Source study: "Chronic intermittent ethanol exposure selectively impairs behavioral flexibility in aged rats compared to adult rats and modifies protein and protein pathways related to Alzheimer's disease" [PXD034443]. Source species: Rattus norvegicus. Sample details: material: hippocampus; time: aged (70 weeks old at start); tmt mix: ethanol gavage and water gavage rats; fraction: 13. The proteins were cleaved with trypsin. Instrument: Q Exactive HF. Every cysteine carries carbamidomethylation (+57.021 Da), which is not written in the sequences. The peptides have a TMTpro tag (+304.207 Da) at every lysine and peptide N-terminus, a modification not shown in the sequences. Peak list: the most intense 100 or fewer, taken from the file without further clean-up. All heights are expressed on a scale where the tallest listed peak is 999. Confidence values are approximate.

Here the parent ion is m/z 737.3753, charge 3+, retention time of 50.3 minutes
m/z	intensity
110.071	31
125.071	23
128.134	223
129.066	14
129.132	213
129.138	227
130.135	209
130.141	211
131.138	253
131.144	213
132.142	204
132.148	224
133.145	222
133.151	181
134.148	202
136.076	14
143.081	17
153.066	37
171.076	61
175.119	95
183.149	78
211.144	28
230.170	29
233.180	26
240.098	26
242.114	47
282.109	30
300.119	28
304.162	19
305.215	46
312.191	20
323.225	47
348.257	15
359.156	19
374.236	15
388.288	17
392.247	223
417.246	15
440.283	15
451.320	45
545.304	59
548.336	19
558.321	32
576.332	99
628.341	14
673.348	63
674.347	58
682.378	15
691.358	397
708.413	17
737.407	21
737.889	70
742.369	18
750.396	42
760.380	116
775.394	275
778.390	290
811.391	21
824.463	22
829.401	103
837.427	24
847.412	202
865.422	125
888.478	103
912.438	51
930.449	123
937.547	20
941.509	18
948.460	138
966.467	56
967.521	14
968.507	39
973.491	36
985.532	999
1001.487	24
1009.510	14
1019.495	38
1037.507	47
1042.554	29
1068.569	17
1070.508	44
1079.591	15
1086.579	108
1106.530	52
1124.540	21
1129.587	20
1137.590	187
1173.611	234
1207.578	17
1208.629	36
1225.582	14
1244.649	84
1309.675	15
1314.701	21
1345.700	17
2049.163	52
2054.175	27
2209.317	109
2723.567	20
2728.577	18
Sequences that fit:
  SPSDSSTASTPITEQIER - 99%
PTMs: only the fixed ones; Mass error: +0.3 ppm; Bonds covered: 15 of 17; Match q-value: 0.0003; Organism: Rattus norvegicus; Precursor neutral mass: 2209.104 Da; Order not shown by the fragments: P2-S3, T13-E14
Annotated peaks:
- 128.134: reporter
- 129.132: reporter
- 129.138: reporter
- 130.135: reporter
- 130.141: reporter
- 131.138: reporter
- 131.144: reporter
- 132.142: reporter
- 132.148: reporter
- 133.145: reporter
- 133.151: reporter
- 134.148: reporter
- 175.119: y1
- 183.149: int. PI-CO
- 211.144: int. PI
- 282.109: int. PSD-H2O
- 300.119: int. PSD
- 304.162: y2
- 305.215: tag ion
- 312.191: int. TPI
- 359.156: int. TEQ
- 392.247: b1
- 417.246: y3
- 545.304: y4
- 548.336: a3
- 558.321: b3-H2O
- 576.332: b3
- 673.348: y12++
- 682.378: int. PITEQI
- 691.358: b4
- 750.396: a5
- 760.380: y14++
- 775.394: y6
- 778.390: b5
- 837.427: a6
- 847.412: b6-H2O
- 865.422: b6
- 888.478: y7
- 948.460: b7-H2O
- 966.467: b7
- 967.521: y8-H2O
- 968.507: y8-NH3
- 985.532: y8
- 1009.510: a8
- 1019.495: b8-H2O
- 1037.507: b8
- 1068.569: y9-H2O
- 1086.579: y9
- 1106.530: b9-H2O
- 1124.540: b9
- 1173.611: y10
- 1207.578: b10-H2O
- 1225.582: b10
- 1244.649: y11
- 1345.700: y12